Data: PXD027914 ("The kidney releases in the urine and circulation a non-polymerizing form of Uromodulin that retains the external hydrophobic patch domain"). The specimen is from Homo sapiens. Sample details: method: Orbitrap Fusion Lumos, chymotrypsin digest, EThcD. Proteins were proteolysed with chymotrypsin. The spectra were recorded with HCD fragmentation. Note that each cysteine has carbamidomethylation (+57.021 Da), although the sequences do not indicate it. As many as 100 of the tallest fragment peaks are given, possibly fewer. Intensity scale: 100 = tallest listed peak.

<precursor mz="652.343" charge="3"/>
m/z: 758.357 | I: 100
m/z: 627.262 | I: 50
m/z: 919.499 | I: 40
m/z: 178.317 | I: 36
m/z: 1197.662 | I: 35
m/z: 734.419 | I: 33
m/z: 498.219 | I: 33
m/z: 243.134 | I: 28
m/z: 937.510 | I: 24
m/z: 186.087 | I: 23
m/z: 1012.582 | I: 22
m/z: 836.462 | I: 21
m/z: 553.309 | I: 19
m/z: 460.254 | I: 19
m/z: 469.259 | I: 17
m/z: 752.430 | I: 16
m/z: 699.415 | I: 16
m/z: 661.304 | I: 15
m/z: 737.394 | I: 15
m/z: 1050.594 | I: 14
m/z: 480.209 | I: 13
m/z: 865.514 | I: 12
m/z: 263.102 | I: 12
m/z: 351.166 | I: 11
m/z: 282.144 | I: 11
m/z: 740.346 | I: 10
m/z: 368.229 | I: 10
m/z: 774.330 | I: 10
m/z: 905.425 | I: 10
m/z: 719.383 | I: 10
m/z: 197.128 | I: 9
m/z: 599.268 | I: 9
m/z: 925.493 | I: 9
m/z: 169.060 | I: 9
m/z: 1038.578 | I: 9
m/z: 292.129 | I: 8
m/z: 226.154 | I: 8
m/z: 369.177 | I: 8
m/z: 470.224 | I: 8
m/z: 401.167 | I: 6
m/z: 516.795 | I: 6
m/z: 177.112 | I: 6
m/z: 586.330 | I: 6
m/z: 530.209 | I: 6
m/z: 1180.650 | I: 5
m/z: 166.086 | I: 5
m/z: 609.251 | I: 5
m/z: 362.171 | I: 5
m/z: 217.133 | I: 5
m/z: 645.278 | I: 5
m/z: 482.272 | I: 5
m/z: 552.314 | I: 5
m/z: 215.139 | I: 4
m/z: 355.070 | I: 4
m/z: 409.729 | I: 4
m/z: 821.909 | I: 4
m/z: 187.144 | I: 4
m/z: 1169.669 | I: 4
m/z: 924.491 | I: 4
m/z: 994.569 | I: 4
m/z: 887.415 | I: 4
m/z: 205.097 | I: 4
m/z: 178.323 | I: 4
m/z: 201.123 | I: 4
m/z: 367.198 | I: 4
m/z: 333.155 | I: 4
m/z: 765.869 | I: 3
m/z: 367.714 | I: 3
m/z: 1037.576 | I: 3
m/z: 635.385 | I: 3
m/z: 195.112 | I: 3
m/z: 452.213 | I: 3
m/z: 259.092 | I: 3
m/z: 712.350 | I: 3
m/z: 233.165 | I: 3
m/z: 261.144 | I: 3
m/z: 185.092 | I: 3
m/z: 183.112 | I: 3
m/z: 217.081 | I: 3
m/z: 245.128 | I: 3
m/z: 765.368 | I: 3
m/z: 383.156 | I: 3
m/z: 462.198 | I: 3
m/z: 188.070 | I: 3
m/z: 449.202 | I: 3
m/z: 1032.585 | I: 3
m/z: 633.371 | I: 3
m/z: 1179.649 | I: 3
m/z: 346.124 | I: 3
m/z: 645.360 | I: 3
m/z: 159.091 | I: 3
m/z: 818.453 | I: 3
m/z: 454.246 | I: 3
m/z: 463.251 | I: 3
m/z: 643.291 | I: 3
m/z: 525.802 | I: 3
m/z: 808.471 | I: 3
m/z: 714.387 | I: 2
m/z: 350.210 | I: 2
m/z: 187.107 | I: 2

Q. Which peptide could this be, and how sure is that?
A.
#1 GQPKAAPSVTLFPPSSEEL, 99%

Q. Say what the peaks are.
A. y2 261.14; y6 661.30; y7 758.36; y8 905.43; b2 186.09; b5 482.27; b6 553.31; b8 737.39; b9 836.46; b10 937.51; b10^2 469.26; b11 1050.59; b11^2 525.80; b12 1197.66; y2-H2O 243.13; y6-H2O 643.29; y7-H2O 740.35; y8-H2O 887.42; b2-NH3 169.06; b8-H2O 719.38; b9-H2O 818.45; b9-H2O^2 409.73; b10-H2O 919.50; b10-H2O^2 460.25; b11-H2O 1032.59; b11-H2O^2 516.80; b12-H2O 1179.65; a9 808.47; a12 1169.67; int(VT-H2O) 183.11; int(PS) 185.09; int(SV) 187.11; int(TL-CO) 187.14; int(PP) 195.11; int(TL-H2O) 197.13; int(VT) 201.12; int(TL) 215.14; int(SE) 217.08; int(FP-CO) 217.13; int(PK) 226.15; int(FP) 245.13; int(EE) 259.09; int(PPS) 282.14; int(SEE) 346.12; int(PKAA) 368.23; int(PPSS) 369.18; int(PSSE) 401.17; int(PPSSE) 498.22; int(PSSEE) 530.21; int(PKAAPS) 552.31; int(PPSSEE) 627.26; int(PSVTLF) 645.36

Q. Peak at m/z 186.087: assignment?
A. The ion at m/z 186.087 is b2, corresponding to the first 2 residues (GQ), charge 1+.

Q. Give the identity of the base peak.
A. The peak at m/z 758.357 is y7: the last 7 residues (PPSSEEL), charge 1+.